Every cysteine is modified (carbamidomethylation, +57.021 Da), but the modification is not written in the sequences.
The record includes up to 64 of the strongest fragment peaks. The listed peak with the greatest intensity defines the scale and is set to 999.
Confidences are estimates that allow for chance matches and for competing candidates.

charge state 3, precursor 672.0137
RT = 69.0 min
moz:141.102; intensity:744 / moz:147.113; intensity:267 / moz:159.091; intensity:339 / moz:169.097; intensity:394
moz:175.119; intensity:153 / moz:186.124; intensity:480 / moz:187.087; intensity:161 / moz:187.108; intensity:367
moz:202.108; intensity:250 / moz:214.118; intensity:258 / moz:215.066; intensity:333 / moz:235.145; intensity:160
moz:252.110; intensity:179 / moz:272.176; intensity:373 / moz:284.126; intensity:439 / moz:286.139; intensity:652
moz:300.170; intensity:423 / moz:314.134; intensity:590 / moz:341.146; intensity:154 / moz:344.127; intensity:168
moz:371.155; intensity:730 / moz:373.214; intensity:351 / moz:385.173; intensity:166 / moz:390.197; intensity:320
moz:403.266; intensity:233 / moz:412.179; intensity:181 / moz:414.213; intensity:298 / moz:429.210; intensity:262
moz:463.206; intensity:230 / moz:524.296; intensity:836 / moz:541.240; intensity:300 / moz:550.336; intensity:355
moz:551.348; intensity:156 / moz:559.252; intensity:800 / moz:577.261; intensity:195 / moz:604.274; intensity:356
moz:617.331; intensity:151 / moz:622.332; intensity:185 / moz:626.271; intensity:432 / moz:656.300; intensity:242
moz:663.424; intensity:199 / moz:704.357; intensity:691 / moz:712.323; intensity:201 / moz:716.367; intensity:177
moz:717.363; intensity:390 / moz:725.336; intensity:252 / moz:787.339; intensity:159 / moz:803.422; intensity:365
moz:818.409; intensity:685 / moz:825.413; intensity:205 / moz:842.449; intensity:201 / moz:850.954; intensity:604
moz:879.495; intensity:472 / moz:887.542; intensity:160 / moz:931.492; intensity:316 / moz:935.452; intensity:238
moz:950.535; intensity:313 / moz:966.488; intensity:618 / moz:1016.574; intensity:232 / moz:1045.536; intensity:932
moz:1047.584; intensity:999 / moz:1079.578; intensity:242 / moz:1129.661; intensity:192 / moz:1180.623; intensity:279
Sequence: [Acetyl]-GDVGVINHTIYVSNLNEK
Assignment confidence: almost certain
Modified residues: acetylation on the N-terminus | Molecular formula: C88H140N24O30 | Calculated mass: 2013.0167 Da | Mass error: +1.3 ppm | Cleavages seen: 12 of 17 | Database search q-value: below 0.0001 | Species: Ectocarpus siliculosus | Measured neutral mass: 2013.019 Da | Order not shown by the fragments: G1-D2, V5-I6, N7-H8, N14-L15, N16-E17
Assignments: b(4) at 371.155, y(6) at 704.357, a(3) at 286.139, y(8) at 966.488, y(15)^2 at 850.954, b(3) at 314.134, y(7) at 803.422, b(2) at 215.066, y(3) at 390.197, y(10) at 1180.623, y(1) at 147.113, internal SNLN at 429.210, y(9) at 1079.578, b(9) at 935.452, y(15)-NH3^2 at 842.449, y(12)^2 at 716.367, y(3)-NH3^2 at 187.087, y(5) at 617.331

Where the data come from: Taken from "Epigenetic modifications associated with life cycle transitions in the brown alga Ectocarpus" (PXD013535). The specimen is from Ectocarpus siliculosus. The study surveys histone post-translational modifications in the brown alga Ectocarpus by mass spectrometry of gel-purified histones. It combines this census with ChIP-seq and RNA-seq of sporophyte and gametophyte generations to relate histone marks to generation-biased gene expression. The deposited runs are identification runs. Conditions of this sample: strain: Ec32; material: histones from isolated nuclei; extract: acid-extracted histones, SDS-PAGE gel band, protease digest. The sample was digested using trypsin. Fragmentation was carried out by HCD, with Q Exactive HF-X as the instrument.